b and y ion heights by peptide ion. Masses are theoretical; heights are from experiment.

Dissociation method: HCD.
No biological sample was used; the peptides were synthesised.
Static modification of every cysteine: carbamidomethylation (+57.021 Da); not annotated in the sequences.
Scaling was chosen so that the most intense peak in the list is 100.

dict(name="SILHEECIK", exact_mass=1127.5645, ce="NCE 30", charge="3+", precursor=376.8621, peaks=[(147.113,20,"y(1)"),(201.123,8,"b(2)"),(260.197,11,"y(2)"),(408.189,100,"y(6)(2+)"),(420.228,8,"y(3)"),(464.731,24,"y(7)(2+)"),(521.273,2,"y(8)(2+)"),(549.270,10,"y(4)"),(678.313,43,"y(5)"),(815.372,12,"y(6)")])

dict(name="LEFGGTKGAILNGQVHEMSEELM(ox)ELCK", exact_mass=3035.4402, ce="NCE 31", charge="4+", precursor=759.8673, peaks=[(147.113,13,"y(1)"),(243.134,100,"b(2)"),(307.143,28,"y(2)"),(390.202,2,"b(3)"),(420.228,12,"y(3)"),(534.241,2,"y(8)(2+)"),(549.270,13,"y(4)"),(628.321,2,"b(18)(3+)"),(696.305,17,"y(5)"),(733.388,6,"b(7)"),(776.328,11,"y(12)(2+)"),(790.409,6,"b(8)"),(809.390,10,"y(6)"),(811.392,5,"y(21)(3+)"),(825.862,3,"y(13)(2+)"),(861.446,20,"b(9)"),(864.082,4,"y(23)(3+)"),(876.457,5,"b(17)(2+)"),(883.089,12,"y(24)(3+)"),(910.775,13,"b(25)(3+)"),(918.402,11,"y(15)(2+)"),(932.112,52,"y(25)(3+)"),(938.432,7,"y(7)"),(974.531,16,"b(10)"),(975.126,5,"y(26)(3+)"),(985.494,5,"b(19)(2+)"),(1031.966,10,"y(17)(2+)"),(1050.015,6,"b(20)(2+)"),(1114.536,6,"b(21)(2+)"),(1152.537,6,"y(20)(2+)"),(1154.507,8,"y(9)"),(1285.547,7,"y(10)"),(1414.590,6,"y(11)"),(1551.649,4,"y(12)")])

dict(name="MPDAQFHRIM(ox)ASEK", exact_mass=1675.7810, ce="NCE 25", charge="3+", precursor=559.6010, peaks=[(147.113,11,"y(1)"),(229.101,2,"b(2)"),(276.155,1,"y(2)"),(344.127,2,"b(3)"),(415.165,1,"b(4)"),(425.726,8,"y(7)(2+)"),(494.256,2,"y(8)(2+)"),(567.790,3,"y(9)(2+)"),(631.819,4,"y(10)(2+)"),(667.338,10,"y(11)(2+)"),(701.324,1,"b(12)(2+)"),(724.851,29,"y(12)(2+)"),(765.845,5,"b(13)(2+)"),(773.378,100,"y(13)(2+)"),(850.445,17,"y(7)")])

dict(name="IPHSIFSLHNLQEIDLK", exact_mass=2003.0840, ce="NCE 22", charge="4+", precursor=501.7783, peaks=[(147.113,6,"y(1)"),(211.144,3,"b(2)"),(244.658,4,"y(4)(2+)"),(260.197,28,"y(2)"),(274.663,6,"b(5)(2+)"),(348.197,4,"b(6)(2+)"),(348.203,4,"b(3)"),(375.224,12,"y(3)"),(382.873,3,"b(10)(3+)"),(420.568,2,"b(11)(3+)"),(435.235,4,"b(4)"),(463.254,8,"b(12)(3+)"),(486.265,5,"y(12)(3+)"),(488.308,17,"y(4)"),(506.268,6,"b(13)(3+)"),(516.785,2,"b(9)(2+)"),(548.319,7,"b(5)"),(555.301,4,"y(9)(2+)"),(573.806,9,"b(10)(2+)"),(582.305,9,"b(15)(3+)"),(598.656,4,"y(15)(3+)"),(611.843,3,"y(10)(2+)"),(617.350,31,"y(5)"),(630.348,23,"b(11)(2+)"),(631.007,100,"y(16)(3+)"),(655.359,27,"y(11)(2+)"),(694.378,16,"b(12)(2+)"),(695.388,8,"b(6)"),(728.893,35,"y(12)(2+)"),(745.409,6,"y(6)"),(758.899,24,"b(13)(2+)"),(828.951,6,"y(14)(2+)"),(872.954,3,"b(15)(2+)")])

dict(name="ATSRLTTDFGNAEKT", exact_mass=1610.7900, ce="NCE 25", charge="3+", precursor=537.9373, peaks=[(120.066,19,"y(1)"),(173.092,32,"b(2)"),(208.616,1,"b(4)(2+)"),(248.160,21,"y(2)"),(265.158,1,"b(5)(2+)"),(281.645,6,"y(5)(2+)"),(310.156,6,"y(6)(2+)"),(315.682,8,"b(6)(2+)"),(366.206,3,"b(7)(2+)"),(377.203,15,"y(3)"),(383.690,37,"y(7)(2+)"),(416.225,6,"b(4)"),(423.719,26,"b(8)(2+)"),(441.204,6,"y(8)(2+)"),(448.240,28,"y(4)"),(491.727,4,"y(9)(2+)"),(497.254,11,"b(9)(2+)"),(525.764,12,"b(10)(2+)"),(529.309,15,"b(5)"),(562.283,31,"y(5)"),(582.786,8,"b(11)(2+)"),(618.304,13,"b(12)(2+)"),(619.305,100,"y(6)"),(630.357,22,"b(6)"),(676.844,3,"y(12)(2+)"),(682.826,4,"b(13)(2+)"),(720.360,78,"y(13)(2+)"),(731.405,15,"b(7)"),(746.873,3,"b(14)(2+)"),(766.373,37,"y(7)"),(770.884,28,"y(14)(2+)"),(846.432,76,"b(8)"),(881.400,20,"y(8)"),(982.448,9,"y(9)"),(993.500,9,"b(9)"),(1050.521,9,"b(10)"),(1164.564,1,"b(11)"),(1235.601,1,"b(12)"),(1364.644,3,"b(13)")])

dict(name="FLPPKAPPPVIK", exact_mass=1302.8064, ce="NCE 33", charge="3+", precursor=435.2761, peaks=[(147.113,32,"y(1)"),(260.197,19,"y(2)"),(261.160,6,"b(2)"),(277.189,16,"y(5)(2+)"),(292.184,4,"b(5)(2+)"),(325.715,54,"y(6)(2+)"),(327.702,16,"b(6)(2+)"),(358.213,31,"b(3)"),(359.265,3,"y(3)"),(376.229,10,"b(7)(2+)"),(424.755,8,"b(8)(2+)"),(425.281,13,"y(8)(2+)"),(455.265,14,"b(4)"),(456.318,30,"y(4)"),(473.281,7,"b(9)(2+)"),(473.808,16,"y(9)(2+)"),(522.334,4,"y(10)(2+)"),(553.371,100,"y(5)"),(650.424,67,"y(6)"),(654.397,10,"b(6)"),(721.461,17,"y(7)"),(751.450,3,"b(7)"),(849.556,5,"y(8)")])

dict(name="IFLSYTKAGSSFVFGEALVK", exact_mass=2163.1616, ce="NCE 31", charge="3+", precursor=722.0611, peaks=[(147.113,24,"y(1)"),(246.181,11,"y(2)"),(261.160,100,"b(2)"),(374.244,4,"b(3)"),(430.302,6,"y(4)"),(616.366,26,"y(6)"),(763.435,49,"y(7)"),(770.922,11,"y(15)(2+)"),(852.454,12,"y(16)(2+)"),(862.503,17,"y(8)"),(867.940,15,"b(16)(2+)"),(895.970,17,"y(17)(2+)"),(952.512,58,"y(18)(2+)"),(1240.657,17,"y(12)"),(1311.694,7,"y(13)")])

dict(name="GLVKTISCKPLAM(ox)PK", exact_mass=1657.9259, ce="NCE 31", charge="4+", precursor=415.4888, peaks=[(147.113,14,"y(1)"),(171.113,30,"b(2)"),(244.166,30,"y(2)"),(270.181,4,"b(3)"),(336.691,23,"y(6)(2+)"),(349.849,3,"y(9)(3+)"),(391.201,7,"y(3)"),(398.276,2,"b(4)"),(400.739,6,"y(7)(2+)"),(462.238,15,"y(4)"),(463.925,12,"y(12)(3+)"),(480.754,9,"y(8)(2+)"),(494.286,1,"b(9)(2+)"),(496.947,15,"y(13)(3+)"),(499.324,14,"b(5)"),(524.270,49,"y(9)(2+)"),(575.322,13,"y(5)"),(580.812,17,"y(10)(2+)"),(612.408,2,"b(6)"),(631.336,63,"y(11)(2+)"),(672.375,100,"y(6)"),(695.383,14,"y(12)(2+)"),(800.470,10,"y(7)"),(801.460,4,"y(14)(2+)"),(960.501,3,"y(8)"),(1047.533,12,"y(9)")])

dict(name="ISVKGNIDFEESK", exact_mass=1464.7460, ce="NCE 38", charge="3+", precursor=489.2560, peaks=[(147.113,100,"y(1)"),(201.123,29,"b(2)"),(234.145,34,"y(2)"),(363.187,13,"y(3)"),(492.230,19,"y(4)"),(583.788,19,"y(10)(2+)"),(599.351,10,"b(6)"),(639.298,25,"y(5)"),(754.325,11,"y(6)"),(1038.474,21,"y(9)")])

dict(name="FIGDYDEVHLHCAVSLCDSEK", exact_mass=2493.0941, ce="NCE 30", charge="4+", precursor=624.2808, peaks=[(147.113,13,"y(1)"),(261.160,37,"b(2)"),(276.155,3,"y(2)"),(319.626,2,"y(5)(2+)"),(363.187,20,"y(3)"),(376.168,3,"y(6)(2+)"),(433.208,2,"b(4)"),(478.214,13,"y(4)"),(584.752,3,"y(10)(2+)"),(596.271,3,"b(5)"),(633.617,3,"y(16)(3+)"),(638.245,39,"y(5)"),(653.282,15,"y(11)(2+)"),(687.972,27,"y(17)(3+)"),(709.824,8,"y(12)(2+)"),(726.314,6,"y(18)(3+)"),(745.321,56,"y(19)(3+)"),(751.329,27,"y(6)"),(778.353,39,"y(13)(2+)"),(779.343,15,"b(13)(2+)"),(783.016,10,"y(20)(3+)"),(827.887,24,"y(14)(2+)"),(828.877,11,"b(14)(2+)"),(838.361,100,"y(7)"),(892.409,23,"y(15)(2+)"),(937.430,41,"y(8)"),(949.922,53,"y(16)(2+)"),(1008.467,21,"y(9)"),(1031.454,27,"y(17)(2+)"),(1066.464,12,"b(18)(2+)"),(1088.967,2,"y(18)(2+)"),(1117.478,15,"y(19)(2+)"),(1168.497,18,"y(10)"),(1305.556,9,"y(11)"),(1418.640,3,"y(12)")])

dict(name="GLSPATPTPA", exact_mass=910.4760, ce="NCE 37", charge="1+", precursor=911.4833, peaks=[(171.113,11,"b(2)"),(187.108,100,"y(2)"),(258.145,5,"b(3)"),(288.155,8,"y(3)"),(355.198,3,"b(4)"),(385.208,10,"y(4)"),(426.235,3,"b(5)"),(486.256,3,"y(5)"),(527.282,3,"b(6)"),(654.346,1,"y(7)")])

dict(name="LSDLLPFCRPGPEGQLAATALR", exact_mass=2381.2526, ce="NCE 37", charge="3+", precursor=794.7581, peaks=[(175.119,32,"y(1)"),(201.123,18,"b(2)"),(316.150,36,"b(3)"),(359.240,3,"y(3)"),(429.234,14,"b(4)"),(531.325,5,"y(5)"),(602.362,8,"y(6)"),(640.852,5,"y(13)(2+)"),(677.353,4,"b(12)(2+)"),(715.446,5,"y(7)"),(718.902,4,"y(14)(2+)"),(798.917,6,"y(15)(2+)"),(872.452,10,"y(16)(2+)"),(900.526,14,"y(9)"),(920.978,100,"y(17)(2+)"),(977.520,38,"y(18)(2+)"),(1135.092,4,"y(21)(2+)"),(1183.643,4,"y(12)"),(1280.696,24,"y(13)")])